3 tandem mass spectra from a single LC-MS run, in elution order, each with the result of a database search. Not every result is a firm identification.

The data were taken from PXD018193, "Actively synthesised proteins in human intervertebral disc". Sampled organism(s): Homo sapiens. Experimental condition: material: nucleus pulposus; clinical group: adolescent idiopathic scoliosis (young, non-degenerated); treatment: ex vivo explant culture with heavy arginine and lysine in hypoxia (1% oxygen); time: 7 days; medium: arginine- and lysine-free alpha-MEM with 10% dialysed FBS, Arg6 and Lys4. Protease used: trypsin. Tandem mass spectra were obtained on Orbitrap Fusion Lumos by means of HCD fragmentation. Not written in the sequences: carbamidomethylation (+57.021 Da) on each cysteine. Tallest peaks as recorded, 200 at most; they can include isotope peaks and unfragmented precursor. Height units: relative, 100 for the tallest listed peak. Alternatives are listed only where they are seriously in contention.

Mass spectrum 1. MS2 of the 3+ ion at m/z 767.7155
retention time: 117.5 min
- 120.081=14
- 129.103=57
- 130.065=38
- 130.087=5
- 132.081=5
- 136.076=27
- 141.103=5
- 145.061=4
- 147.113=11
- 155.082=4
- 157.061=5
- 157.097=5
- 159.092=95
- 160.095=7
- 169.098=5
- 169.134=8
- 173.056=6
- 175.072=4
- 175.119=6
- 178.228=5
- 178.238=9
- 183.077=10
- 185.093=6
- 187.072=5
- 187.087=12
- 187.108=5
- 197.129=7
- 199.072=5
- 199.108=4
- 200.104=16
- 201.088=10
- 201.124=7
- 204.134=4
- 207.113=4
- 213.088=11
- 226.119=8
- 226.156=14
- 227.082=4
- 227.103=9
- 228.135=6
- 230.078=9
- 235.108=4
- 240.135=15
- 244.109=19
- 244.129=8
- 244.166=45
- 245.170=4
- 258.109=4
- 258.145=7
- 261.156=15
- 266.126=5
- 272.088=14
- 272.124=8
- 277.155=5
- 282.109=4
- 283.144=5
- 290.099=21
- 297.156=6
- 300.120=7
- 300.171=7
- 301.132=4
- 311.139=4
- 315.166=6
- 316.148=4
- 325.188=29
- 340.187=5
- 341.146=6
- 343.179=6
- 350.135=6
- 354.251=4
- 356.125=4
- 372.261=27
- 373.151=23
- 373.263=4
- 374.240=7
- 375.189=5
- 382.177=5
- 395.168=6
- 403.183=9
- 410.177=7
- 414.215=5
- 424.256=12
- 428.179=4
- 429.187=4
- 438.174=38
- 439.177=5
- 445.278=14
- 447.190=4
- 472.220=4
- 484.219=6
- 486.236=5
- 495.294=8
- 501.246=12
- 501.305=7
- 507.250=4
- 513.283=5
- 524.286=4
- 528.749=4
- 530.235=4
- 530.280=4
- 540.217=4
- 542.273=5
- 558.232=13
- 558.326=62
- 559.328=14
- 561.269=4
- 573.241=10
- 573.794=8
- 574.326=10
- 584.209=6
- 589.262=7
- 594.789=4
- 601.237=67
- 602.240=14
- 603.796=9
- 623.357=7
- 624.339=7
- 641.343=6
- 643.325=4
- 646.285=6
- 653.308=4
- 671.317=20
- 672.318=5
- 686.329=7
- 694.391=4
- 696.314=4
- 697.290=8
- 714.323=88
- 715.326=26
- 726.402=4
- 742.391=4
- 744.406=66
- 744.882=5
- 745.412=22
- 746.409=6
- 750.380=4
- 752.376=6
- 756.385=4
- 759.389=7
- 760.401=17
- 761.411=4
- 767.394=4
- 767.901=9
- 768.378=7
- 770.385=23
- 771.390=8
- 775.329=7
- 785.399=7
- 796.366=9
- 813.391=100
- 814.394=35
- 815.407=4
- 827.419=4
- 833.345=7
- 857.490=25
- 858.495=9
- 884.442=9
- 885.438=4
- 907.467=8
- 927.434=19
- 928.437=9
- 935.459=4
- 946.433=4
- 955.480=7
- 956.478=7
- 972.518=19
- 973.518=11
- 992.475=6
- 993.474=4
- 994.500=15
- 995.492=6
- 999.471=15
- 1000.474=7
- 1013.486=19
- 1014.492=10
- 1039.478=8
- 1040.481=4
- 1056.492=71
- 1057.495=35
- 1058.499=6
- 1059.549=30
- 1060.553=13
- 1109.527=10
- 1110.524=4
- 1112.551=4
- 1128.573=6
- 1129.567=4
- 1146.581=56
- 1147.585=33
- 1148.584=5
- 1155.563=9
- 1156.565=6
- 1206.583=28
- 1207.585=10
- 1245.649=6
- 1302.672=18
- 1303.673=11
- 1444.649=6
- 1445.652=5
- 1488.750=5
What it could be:
1. (+43.01)-EGAHYLVWGVSSDLWGEKPK (prob. 0.90)
Calculated mass: 2300.1226 Da
What each peak is: 129.103: y1-H2O | 130.087: y1-NH3 | 136.076: Y immonium | 145.061: a1 | 147.113: y1 | 157.061: internal-SS-H2O | 157.097: internal-GV | 159.092: W immonium | 160.095: W immonium isotope | 169.098: internal-VS-H2O | 173.056: b1 | 175.072: internal-SS | 187.072: internal-GE | 187.108: internal-VS | 226.119: internal-GVS-H2O | 226.156: y2-H2O | 230.078: b2 | 240.135: internal-EK-H2O | 244.109: internal-WG | 244.129: internal-GVS | 244.166: y2 | 245.170: y2 isotope | 258.145: internal-EK | 266.126: internal-GAH | 272.088: internal-SSD-H2O | 277.155: internal-YL | 290.099: internal-SSD | 297.156: internal-GEK-H2O | 300.171: internal-LW | 301.132: internal-HY | 315.166: internal-GEK | 343.179: internal-VWG | 354.251: y3-H2O | 372.261: y3 | 373.151: internal-WGE | 373.263: y3 isotope | 403.183: internal-SSDL | 410.177: a4 | 414.215: internal-HYL | 429.187: internal-GAHY | 438.174: b4 | 439.177: b4 isotope | 472.220: internal-DLWG | 486.236: internal-LWGE | 501.246: internal-WGEK | 501.305: y4 | 513.283: internal-HYLV | 528.749: b9++ | 530.280: y9++ | 558.326: y5 | 559.328: y5 isotope | 573.241: a5 | 573.794: y10++ | 601.237: b5 | 602.240: b5 isotope | 643.325: y12-NH3++ | 686.329: a6 | 696.314: b6-H2O | 714.323: b6 | 715.326: b6 isotope | 726.402: y6-H2O | 744.406: y6 | 744.882: y13++ | 745.412: y6 isotope | 746.409: y6 2nd isotope | 785.399: a7 | 813.391: b7 | 814.394: b7 isotope | 857.490: y7 | 858.495: y7 isotope | 972.518: y8 | 973.518: y8 isotope | 999.471: b8 | 1000.474: b8 isotope | 1056.492: b9 | 1057.495: b9 isotope | 1058.499: b9 2nd isotope | 1059.549: y9 | 1060.553: y9 isotope | 1128.573: y10-H2O | 1129.567: y10-H2O isotope | 1146.581: y10 | 1147.585: y10 isotope | 1148.584: y10 2nd isotope | 1155.563: b10 | 1156.565: b10 isotope | 1245.649: y11 | 1302.672: y12 | 1303.673: y12 isotope | 1444.649: b13 | 1445.652: b13 isotope | 1488.750: y13

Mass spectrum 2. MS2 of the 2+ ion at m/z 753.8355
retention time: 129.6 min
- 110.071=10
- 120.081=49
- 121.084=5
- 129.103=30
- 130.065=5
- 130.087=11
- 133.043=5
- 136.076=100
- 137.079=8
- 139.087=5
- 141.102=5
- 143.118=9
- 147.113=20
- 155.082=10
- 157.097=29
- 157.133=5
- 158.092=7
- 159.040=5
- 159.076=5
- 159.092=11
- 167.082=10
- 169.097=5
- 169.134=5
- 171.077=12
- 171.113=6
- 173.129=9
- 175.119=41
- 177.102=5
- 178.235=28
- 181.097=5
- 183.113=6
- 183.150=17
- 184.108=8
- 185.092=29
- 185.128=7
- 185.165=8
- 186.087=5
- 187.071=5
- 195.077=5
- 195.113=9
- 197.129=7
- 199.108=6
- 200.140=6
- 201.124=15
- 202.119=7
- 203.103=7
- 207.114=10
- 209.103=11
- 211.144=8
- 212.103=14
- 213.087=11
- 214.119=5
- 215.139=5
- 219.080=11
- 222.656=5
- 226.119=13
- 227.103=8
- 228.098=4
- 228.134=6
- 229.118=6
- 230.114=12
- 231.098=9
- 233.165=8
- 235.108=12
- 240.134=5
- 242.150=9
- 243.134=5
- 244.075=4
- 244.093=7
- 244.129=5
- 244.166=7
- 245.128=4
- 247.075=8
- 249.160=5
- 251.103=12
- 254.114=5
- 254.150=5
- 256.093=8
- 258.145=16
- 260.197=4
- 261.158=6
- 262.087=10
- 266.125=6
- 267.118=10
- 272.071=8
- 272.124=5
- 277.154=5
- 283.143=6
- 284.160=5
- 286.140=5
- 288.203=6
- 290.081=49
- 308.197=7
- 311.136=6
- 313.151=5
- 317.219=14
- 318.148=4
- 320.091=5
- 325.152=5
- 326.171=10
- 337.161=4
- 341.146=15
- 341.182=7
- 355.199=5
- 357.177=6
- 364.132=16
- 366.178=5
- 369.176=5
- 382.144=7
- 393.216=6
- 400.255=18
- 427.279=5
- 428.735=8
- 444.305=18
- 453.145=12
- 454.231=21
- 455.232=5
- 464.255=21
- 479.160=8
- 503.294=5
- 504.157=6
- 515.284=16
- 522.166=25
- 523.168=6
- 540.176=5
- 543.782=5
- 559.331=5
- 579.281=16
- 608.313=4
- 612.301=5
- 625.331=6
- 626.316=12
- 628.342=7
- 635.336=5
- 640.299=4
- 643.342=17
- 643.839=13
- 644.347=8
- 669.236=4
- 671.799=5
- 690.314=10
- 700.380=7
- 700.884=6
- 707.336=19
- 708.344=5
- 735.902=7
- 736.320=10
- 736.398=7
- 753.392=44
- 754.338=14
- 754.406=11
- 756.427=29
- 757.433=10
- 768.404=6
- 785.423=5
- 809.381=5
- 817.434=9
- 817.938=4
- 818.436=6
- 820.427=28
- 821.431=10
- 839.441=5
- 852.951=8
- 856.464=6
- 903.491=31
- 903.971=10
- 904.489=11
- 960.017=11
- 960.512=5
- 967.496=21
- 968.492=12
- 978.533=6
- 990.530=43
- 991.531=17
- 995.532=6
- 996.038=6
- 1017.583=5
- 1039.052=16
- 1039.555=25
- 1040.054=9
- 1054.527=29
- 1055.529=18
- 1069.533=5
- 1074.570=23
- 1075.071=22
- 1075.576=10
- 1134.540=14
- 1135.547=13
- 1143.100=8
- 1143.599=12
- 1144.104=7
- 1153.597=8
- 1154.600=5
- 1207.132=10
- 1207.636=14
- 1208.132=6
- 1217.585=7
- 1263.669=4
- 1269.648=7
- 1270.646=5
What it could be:
1. (+43.01)-DMYSFLQDM(+15.99)GLK (prob. 0.70)
What each peak is: 120.081: F immonium | 121.084: F immonium isotope | 129.103: y1-H2O | 130.087: y1-NH3 | 136.076: Y immonium | 137.079: Y immonium isotope | 147.113: y1 | 159.040: b1 | 260.197: y2 | 262.087: a2 | 272.071: b2-H2O | 290.081: b2 | 317.219: y3 | 318.148: internal-M(+15.99)GL | 320.091: internal-DM(+15.99)G | 357.177: internal-LQD | 364.132: internal-MYS-H2O | 382.144: internal-MYS | 400.255: y4-CH4SO | 453.145: b3 | 464.255: y4 | 515.284: y5-CH4SO | 522.166: b4-H2O | 523.168: b4-H2O isotope | 540.176: b4 | 579.281: y5 | 643.342: y6-CH4SO | 644.347: y6-CH4SO isotope | 669.236: b5-H2O | 690.314: y6-NH3 | 707.336: y6 | 708.344: y6 isotope | 756.427: y7-CH4SO | 757.433: y7-CH4SO isotope | 820.427: y7 | 821.431: y7 isotope | 903.491: y8-CH4SO | 904.489: y8-CH4SO isotope | 967.496: y8 | 968.492: y8 isotope | 990.530: y9-CH4SO | 991.531: y9-CH4SO isotope | 1054.527: y9 | 1055.529: y9 isotope | 1153.597: y10-CH4SO | 1154.600: y10-CH4SO isotope | 1217.585: y10

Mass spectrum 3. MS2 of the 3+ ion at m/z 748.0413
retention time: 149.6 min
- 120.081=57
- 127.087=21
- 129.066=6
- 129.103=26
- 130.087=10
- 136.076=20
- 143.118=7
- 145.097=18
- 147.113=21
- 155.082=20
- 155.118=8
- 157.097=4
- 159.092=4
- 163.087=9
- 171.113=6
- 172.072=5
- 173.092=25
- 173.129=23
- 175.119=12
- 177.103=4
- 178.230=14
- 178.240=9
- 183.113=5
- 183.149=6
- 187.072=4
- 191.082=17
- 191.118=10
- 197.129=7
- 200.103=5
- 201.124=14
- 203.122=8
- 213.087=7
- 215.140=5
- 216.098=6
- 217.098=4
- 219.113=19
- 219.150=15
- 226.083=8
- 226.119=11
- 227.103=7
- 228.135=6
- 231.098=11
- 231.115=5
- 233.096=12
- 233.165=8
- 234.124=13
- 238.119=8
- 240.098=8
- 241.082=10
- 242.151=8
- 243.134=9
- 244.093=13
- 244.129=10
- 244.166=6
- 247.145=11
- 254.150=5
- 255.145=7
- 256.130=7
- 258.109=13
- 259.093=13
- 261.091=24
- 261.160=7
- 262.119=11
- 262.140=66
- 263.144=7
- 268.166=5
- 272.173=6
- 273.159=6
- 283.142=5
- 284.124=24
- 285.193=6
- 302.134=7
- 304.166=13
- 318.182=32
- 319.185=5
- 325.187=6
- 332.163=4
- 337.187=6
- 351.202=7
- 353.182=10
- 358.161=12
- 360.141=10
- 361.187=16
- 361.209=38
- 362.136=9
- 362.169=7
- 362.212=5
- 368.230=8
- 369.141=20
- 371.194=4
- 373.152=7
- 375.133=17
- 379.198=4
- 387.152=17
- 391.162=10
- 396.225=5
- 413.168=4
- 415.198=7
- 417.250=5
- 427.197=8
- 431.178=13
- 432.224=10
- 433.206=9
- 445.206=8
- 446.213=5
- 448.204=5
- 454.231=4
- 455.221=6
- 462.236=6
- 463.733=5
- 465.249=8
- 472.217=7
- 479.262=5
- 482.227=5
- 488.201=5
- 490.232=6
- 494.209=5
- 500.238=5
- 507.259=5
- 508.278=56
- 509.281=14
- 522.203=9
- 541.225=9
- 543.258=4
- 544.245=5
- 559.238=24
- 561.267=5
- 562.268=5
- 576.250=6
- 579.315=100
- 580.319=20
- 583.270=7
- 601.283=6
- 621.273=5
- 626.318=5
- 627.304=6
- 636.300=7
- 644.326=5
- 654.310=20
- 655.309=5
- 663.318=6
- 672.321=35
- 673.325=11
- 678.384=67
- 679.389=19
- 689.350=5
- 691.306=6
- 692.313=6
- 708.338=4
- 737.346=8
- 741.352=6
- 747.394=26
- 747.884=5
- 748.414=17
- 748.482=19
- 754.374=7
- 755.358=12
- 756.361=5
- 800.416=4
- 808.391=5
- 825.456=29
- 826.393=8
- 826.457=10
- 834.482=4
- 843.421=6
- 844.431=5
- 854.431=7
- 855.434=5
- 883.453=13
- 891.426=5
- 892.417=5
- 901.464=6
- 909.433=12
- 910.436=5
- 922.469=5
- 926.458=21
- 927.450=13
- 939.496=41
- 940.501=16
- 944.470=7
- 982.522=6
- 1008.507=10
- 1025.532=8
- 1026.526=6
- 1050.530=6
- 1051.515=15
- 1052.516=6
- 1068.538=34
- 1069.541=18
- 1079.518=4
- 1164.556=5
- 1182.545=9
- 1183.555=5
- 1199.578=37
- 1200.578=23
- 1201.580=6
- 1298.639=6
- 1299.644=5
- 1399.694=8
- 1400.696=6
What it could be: no confident match